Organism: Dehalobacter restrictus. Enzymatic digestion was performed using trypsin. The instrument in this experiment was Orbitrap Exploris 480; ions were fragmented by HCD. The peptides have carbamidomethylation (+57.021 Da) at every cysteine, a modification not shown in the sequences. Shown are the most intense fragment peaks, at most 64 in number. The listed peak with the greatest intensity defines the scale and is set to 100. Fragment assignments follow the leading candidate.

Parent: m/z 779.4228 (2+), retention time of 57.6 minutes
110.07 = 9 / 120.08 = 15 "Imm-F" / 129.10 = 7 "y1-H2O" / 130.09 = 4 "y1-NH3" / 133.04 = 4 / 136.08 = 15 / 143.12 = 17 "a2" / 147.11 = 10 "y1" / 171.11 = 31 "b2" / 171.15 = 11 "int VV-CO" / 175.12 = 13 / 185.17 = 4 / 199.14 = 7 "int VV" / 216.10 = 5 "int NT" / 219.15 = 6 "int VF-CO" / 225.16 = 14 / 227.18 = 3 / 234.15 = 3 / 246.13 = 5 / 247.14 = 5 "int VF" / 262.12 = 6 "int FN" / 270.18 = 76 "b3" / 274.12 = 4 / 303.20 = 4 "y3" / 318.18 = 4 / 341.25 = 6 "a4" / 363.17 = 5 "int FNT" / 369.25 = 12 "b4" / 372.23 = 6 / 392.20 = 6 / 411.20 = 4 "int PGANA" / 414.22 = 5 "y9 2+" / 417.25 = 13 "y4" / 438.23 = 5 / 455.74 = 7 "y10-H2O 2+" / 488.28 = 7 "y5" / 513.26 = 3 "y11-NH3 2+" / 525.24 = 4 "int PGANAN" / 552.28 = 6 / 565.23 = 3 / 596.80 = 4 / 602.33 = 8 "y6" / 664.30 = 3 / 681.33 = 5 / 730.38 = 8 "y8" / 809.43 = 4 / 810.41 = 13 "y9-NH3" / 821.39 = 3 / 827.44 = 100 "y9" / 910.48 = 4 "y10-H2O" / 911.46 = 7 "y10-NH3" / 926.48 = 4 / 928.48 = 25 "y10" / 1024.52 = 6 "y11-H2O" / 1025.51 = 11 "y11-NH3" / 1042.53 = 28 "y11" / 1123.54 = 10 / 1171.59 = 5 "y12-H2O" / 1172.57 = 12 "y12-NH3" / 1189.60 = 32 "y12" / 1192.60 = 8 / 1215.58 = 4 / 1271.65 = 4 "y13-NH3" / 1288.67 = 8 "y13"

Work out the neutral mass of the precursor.
A neutral mass of 1556.831 Da follows from (m/z − 1.00728) × 2.

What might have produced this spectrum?
GIVVFNTPGANANGVK (almost certain)

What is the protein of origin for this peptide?
D-3-phosphoglycerate dehydrogenase (GQ588_01340, A0A857DFJ4), residues 72 to 87.

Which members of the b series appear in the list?
b2, b3 and b4.

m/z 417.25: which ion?
That's y4 at m/z 417.25, in other words the last 4 residues (NGVK), charge 1+.